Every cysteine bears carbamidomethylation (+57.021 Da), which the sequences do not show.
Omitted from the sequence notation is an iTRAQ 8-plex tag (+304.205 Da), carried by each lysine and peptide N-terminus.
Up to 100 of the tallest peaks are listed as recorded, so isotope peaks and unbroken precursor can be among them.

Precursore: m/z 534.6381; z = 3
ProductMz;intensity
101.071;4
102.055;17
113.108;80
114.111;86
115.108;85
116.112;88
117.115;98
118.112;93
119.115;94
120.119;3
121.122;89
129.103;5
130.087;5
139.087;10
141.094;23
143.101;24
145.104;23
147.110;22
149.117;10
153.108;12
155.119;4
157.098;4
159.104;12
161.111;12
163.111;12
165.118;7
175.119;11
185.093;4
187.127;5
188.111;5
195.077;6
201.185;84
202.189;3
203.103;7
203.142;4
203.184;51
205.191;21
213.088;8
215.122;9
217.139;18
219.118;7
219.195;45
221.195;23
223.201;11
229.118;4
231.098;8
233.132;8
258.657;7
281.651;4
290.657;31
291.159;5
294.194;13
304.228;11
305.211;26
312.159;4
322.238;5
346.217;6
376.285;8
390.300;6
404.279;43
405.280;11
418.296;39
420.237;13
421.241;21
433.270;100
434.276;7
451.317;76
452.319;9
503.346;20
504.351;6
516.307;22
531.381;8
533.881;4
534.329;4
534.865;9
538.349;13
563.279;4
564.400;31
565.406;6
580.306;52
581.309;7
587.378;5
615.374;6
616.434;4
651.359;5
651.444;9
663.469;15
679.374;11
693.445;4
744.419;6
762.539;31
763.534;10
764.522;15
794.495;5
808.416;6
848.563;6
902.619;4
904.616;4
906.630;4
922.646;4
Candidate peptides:
  QM[+15.9949]VETELK | 99%
PTMs: oxidation on M2; Formula: C55[13C]14H120N16[15N]2O22S; Calculated mass: 1600.8956 Da; Backbone bonds with an ion: 7 of 7; Protein: 14-3-3 protein epsilon (Ywhae, P62260); Position in protein: 87-94; Observed mass: 1600.892 Da; Order not fixed by the main ion series: none
Peaks accounted for: 451.32 y1 +K, 564.40 y2 +L, 693.45 y3 +E, 794.50 y4 +T, 433.27 b1 +Q, 580.31 b2 +M[+15.9949], 679.37 b3 +V, 808.42 b4 +E, 516.31 b2-CH4SO, 563.28 b2-NH3, 615.37 b3-CH4SO, 744.42 b4-CH4SO, 101.07 imm(Q), 102.06 imm(E), 305.21 whole tag, 113.11 reporter ion, 114.11 reporter ion, 115.11 reporter ion, 116.11 reporter ion, 117.12 reporter ion, 118.11 reporter ion, 119.12 reporter ion, 120.12 reporter ion, 121.12 reporter ion, 434.28 b1 isotope, 452.32 y1 isotope, 565.41 y2 isotope, 581.31 b2 isotope

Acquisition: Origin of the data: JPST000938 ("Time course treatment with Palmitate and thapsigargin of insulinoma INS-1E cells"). Sampled organism(s): Rattus rattus. Rat INS-1E insulinoma cells were treated with palmitate or thapsigargin over a time course (0, 4, 16, 24 h) in biological duplicate, each set labelled with iTRAQ 8-plex. The study maps the beta-cell proteome response to lipotoxicity and ER stress. Sample details: material: INS-1E insulinoma cells; strain: INS-1E. Digest: trypsin. Mass spectrometer LTQ Orbitrap Velos, fragmentation HCD.